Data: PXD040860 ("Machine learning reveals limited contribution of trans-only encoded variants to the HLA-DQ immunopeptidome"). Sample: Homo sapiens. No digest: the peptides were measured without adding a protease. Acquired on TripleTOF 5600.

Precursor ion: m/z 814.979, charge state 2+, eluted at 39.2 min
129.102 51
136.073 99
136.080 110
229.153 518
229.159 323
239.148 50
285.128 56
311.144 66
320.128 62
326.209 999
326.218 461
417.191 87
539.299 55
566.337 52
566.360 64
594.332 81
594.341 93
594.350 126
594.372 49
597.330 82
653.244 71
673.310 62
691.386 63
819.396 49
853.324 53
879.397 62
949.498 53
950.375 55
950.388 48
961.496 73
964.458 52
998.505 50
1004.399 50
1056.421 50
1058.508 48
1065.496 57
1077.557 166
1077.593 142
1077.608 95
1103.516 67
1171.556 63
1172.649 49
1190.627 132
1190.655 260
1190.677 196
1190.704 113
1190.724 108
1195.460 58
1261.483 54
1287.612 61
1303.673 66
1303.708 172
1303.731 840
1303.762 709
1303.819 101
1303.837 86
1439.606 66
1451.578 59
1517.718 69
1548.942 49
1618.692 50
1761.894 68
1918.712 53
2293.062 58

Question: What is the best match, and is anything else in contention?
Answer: LPVFHPVTGEIIPPL
P(correct): 99%

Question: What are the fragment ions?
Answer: 326.209 y3, 1303.731 b12, 229.153 y2, 1190.655 b11, 1077.557 b10, 594.341 b5, 691.386 b6, 539.299 b10^2+, 566.337 a5, 1172.649 y11

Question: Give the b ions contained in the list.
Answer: b5, b6, b10, b11 and b12.

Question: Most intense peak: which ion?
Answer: The signal at m/z 326.209 is annotated y3: the last 3 residues (PPL), charge 1+.

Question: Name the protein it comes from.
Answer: Epsilon-sarcoglycan (SGCE, O43556), residues 387 to 401.